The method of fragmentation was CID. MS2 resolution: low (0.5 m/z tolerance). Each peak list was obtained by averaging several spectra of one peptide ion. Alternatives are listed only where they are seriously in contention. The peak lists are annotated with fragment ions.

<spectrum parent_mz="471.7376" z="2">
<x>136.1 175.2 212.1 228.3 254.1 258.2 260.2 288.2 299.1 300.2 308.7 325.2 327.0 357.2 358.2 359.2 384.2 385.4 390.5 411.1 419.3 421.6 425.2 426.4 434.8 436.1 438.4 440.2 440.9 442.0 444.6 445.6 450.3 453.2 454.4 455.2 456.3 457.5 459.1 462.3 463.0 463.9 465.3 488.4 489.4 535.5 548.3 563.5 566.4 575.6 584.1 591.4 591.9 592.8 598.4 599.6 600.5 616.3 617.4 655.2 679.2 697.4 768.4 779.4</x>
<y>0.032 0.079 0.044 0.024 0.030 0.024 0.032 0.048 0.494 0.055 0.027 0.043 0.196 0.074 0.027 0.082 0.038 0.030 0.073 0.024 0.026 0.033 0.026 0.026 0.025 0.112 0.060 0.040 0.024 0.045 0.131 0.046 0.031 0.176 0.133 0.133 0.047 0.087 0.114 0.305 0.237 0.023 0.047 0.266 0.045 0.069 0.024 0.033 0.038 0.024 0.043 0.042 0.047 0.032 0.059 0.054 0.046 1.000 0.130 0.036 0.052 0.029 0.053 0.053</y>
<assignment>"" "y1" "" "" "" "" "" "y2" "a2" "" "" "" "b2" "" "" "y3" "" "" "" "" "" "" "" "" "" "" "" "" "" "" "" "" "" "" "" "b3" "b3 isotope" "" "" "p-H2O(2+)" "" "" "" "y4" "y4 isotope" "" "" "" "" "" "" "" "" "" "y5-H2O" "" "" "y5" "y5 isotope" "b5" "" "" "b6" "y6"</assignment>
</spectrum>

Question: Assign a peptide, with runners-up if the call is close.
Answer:
1. YYQEALR (0.99)

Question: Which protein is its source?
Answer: ATP-dependent zinc metalloprotease YME1 homolog (SPCC965.04c, O59824), residues 107 to 113.